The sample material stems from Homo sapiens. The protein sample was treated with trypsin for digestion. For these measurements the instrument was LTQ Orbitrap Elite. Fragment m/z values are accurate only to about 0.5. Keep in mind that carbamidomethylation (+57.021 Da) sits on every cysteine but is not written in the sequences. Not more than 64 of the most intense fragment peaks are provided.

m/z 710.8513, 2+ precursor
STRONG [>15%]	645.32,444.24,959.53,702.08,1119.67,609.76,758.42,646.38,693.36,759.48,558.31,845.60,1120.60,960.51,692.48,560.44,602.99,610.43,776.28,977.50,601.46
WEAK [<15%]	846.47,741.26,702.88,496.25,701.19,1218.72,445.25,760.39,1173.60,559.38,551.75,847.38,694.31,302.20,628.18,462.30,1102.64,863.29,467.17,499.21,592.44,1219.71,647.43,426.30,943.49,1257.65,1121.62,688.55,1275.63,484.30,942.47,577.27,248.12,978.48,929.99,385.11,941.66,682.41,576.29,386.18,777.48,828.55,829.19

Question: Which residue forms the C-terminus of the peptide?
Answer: Lysine (K).

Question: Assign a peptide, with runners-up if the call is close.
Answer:
- MAVCNSISNPVTK	high

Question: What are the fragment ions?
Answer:
mz,ion
248.12,y2
302.20,b3
426.30,y4-H2O
444.24,y4
445.25,y4 M+1
462.30,b4
558.31,y5
559.38,y5 M+1
560.44,y10++
576.29,b5
609.76,y11++
645.32,y6
646.38,y6 M+1
702.08,precursor-H2O++
758.42,y7
776.28,b7
777.48,b7 M+1
845.60,y8
846.47,y8 M+1
863.29,b8
942.47,y9-NH3
959.53,y9
960.51,y9 M+1
977.50,b9
978.48,b9 M+1
1119.67,y10
1120.60,y10 M+1
1173.60,b11
1218.72,y11
1219.71,y11 M+1
1257.65,b12-NH3

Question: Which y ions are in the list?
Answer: y2, y4, y5, y6, y7, y8, y9, y10 and y11.

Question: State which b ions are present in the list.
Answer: b3, b4, b5, b7, b8, b9 and b11.